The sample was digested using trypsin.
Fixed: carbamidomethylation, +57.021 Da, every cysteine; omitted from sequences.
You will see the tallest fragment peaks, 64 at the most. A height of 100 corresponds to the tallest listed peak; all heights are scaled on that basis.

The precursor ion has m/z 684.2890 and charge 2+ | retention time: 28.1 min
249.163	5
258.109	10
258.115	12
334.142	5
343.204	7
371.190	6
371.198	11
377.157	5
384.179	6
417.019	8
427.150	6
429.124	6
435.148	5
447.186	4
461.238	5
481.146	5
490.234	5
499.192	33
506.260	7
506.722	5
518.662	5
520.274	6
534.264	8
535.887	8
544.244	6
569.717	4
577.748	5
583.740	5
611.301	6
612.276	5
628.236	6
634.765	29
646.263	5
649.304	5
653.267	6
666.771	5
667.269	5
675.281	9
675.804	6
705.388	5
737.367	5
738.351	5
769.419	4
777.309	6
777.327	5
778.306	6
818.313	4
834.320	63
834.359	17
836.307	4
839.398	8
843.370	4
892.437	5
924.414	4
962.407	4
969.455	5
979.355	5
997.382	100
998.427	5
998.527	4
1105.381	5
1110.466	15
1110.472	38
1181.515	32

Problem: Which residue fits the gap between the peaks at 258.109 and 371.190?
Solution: A gap of 113.081 fits leucine or isoleucine (L/I), residue mass 113.084.

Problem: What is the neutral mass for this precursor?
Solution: The neutral mass is 1366.563 Da, from (m/z − 1.00728) × 2.

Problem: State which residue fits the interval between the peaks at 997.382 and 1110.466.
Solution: A difference of 113.084 is observed; it matches leucine or isoleucine (L/I), residue mass 113.084.

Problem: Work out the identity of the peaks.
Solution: {"777.309": "y5", "997.382": "y7 +YG", "499.192": "y7²⁺", "1110.466": "y8 +L", "1181.515": "y9 +A", "258.109": "b3 +GEA", "371.190": "b4 +L", "534.264": "b5 +Y", "834.320": "b7 +GY(ph)", "506.260": "a5", "675.281": "prec-H2O²⁺"}

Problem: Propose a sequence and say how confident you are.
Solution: GEALYGY(ph)CNLK - confident

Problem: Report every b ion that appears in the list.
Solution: b3, b4, b5 and b7.